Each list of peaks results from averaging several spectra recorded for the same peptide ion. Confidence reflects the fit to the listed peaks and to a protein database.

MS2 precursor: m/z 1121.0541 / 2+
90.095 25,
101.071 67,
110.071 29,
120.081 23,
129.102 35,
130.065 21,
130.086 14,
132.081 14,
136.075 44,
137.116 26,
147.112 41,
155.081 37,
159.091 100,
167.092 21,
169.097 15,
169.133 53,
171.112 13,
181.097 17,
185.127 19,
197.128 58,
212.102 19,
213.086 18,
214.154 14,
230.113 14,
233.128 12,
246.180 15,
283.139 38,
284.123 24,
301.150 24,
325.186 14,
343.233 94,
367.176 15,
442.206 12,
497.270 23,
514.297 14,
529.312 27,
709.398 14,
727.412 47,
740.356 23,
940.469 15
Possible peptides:
  ATQLM[Carbamidomethyl]QDVTPDAWPTWPVK, 0.75
  ATQLMQDVTPD[Carbamidomethyl]AWPTWPVK, 0.05
  ATQLMQD[Carbamidomethyl]VTPDAWPTWPVK, 0.05
Ions assigned (first sequence): 159.091 is immonium W, 343.233 is y3, 101.071 is immonium Q, 197.128 is internal PV, 169.133 is internal PV-CO, 727.412 is y6, 147.112 is y1, 283.139 is b3-H2O, 155.081 is b2-H2O, 129.102 is y1-H2O, 529.312 is y4, 284.123 is b3-NH3, 301.150 is b3, 212.102 is internal TQ-H2O, 213.086 is internal PD, 246.180 is y2, 130.086 is y1-NH3, 230.113 is internal TQ, 709.398 is y6-H2O

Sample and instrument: This one is from Escherichia coli. MS2 fragmentation method: HCD.